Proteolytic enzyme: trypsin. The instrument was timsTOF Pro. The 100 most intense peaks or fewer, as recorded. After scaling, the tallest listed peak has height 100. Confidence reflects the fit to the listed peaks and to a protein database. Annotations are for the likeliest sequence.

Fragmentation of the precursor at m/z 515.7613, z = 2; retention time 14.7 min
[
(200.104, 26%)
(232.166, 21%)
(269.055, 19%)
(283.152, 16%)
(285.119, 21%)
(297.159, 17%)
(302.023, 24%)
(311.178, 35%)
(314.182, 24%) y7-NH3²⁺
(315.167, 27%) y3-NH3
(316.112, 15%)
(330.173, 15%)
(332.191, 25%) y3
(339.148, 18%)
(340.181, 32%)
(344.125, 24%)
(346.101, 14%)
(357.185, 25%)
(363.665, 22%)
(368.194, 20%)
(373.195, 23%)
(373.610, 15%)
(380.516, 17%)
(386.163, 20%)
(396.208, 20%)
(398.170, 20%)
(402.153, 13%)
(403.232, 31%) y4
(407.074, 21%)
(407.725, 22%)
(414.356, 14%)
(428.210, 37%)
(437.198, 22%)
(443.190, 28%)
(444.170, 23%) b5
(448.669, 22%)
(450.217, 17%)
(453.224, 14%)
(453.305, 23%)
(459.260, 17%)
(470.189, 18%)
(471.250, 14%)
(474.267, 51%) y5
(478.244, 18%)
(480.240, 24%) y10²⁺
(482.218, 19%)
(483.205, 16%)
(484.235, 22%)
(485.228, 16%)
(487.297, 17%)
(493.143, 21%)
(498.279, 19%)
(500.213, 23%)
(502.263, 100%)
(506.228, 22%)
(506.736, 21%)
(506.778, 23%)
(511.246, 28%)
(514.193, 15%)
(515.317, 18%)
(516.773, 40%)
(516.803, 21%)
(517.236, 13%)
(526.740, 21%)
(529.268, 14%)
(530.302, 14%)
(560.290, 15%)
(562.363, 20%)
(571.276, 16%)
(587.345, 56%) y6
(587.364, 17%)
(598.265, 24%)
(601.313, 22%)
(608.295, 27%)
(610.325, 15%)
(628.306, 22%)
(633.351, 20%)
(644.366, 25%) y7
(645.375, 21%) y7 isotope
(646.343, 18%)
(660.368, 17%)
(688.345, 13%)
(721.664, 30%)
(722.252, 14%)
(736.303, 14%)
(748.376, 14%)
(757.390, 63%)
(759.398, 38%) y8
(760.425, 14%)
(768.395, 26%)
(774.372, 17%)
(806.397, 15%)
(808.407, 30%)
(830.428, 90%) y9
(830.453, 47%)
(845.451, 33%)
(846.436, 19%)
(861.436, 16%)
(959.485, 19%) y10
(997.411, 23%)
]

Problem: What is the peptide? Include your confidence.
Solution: AEAN(deam)GLAAQGK
ID confidence: 99%
Other possibilities: none in contention